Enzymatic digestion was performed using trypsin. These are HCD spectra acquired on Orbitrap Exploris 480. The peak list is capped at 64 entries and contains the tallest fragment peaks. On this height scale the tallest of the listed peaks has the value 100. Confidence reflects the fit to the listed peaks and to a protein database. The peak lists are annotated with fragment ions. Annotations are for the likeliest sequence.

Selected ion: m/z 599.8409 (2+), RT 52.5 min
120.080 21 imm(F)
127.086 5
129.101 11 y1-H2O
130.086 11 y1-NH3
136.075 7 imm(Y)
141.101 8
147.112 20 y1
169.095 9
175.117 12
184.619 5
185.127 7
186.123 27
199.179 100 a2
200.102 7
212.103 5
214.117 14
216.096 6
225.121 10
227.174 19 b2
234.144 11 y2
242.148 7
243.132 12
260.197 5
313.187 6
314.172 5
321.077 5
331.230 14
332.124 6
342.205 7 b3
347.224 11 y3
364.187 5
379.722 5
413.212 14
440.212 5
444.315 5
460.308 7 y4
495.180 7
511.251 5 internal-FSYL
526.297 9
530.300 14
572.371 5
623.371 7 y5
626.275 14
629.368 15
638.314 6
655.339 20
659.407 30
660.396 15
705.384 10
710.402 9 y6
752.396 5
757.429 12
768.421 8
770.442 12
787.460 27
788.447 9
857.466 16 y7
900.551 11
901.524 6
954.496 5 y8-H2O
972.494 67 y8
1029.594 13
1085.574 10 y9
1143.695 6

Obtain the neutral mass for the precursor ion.
Result 1197.667 Da; calc: (m/z − 1.00728) × 2.

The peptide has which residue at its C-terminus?
Lysine, K.

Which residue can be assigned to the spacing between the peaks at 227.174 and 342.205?
The difference is 115.031, which corresponds to aspartate (D), residue mass 115.027.

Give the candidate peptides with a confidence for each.
* LIDFSYLLSK [almost certain]